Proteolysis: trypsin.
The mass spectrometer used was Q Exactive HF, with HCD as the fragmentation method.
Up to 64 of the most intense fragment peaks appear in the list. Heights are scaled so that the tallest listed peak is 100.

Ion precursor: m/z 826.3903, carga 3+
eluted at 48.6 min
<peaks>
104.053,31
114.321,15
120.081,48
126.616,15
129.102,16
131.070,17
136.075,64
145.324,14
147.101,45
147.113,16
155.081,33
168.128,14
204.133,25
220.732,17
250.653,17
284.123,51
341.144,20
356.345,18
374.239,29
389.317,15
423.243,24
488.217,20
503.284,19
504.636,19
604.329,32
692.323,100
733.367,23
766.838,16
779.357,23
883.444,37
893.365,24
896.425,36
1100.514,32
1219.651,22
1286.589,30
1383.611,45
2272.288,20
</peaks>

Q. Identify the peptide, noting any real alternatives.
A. VYDNSTVMLAPGEGFYETEGLGK
Probability: 99%

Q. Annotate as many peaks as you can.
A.
  104.053 imm(M)
  120.081 imm(F)
  129.102 y1-H2O+
  136.075 imm(Y)
  147.113 y1+
  155.081 int PG
  204.133 y2+
  284.123 int PGE
  341.144 int PGEG
  374.239 y4+
  503.284 y5+
  604.329 y6+
  692.323 y13++
  733.367 y7+
  779.357 b7+
  893.365 b8-NH3+
  896.425 y8+
  1100.514 y10+
  1286.589 y12+

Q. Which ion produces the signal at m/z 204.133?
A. Identity of m/z 204.133: y2+ - the last 2 residues (GK), charge 1+.

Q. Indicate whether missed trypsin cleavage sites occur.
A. None were missed.

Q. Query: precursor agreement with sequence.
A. The calculated value is m/z 826.3895, and the resulting error is +0.9 ppm.